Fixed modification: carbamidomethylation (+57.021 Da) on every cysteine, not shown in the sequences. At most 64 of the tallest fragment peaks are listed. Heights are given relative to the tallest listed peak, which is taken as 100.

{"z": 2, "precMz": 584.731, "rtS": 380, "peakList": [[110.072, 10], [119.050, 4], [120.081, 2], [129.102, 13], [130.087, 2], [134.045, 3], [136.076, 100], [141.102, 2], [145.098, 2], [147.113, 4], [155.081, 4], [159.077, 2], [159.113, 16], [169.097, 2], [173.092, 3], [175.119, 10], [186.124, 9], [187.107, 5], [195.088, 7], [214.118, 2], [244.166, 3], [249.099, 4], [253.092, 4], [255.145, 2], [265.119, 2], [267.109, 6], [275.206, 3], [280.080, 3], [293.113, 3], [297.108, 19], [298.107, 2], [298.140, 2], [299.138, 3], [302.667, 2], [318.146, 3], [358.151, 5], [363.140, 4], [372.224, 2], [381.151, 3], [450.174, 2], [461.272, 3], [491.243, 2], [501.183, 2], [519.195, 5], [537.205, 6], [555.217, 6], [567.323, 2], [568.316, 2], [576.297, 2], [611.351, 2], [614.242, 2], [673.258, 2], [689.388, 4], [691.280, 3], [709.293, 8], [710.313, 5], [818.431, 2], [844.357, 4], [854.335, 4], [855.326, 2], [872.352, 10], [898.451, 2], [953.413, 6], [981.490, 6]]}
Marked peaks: {"y1": 134.045, "y2": 297.108, "y5": 614.242, "b2": 267.109, "b3": 381.151, "b5": 555.217, "b7": 709.293, "b8": 872.352, "b2-18": 249.099, "b3-18": 363.140, "b4-18": 450.174, "b5-18": 537.205, "b7-18": 691.280, "b8-18": 854.335, "b8-17": 855.326, "a8": 844.357, "int(PG)": 155.081, "int(PGY)": 318.146, "Imm-H": 110.072, "Imm-Y": 136.076}
Peptide call: EHNSSPGYYD, 99%
Modifications: none
Elemental formula: C50H65N13O20
Calculated monoisotopic mass: 1167.4469 Da
Intensity explained: 55%
Neutral mass: 1167.447 Da
Specificity: one end was not made by the enzyme

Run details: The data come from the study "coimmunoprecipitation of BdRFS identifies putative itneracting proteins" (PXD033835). Species of origin: Brachypodium distachyon. Sample conditions: material: leaf; health: healthy; extract: co-immunoprecipitation eluate, in-gel trypsin digest. Digest: trypsin. Mass spectrometer: Q Exactive HF. Fragmentation method: HCD.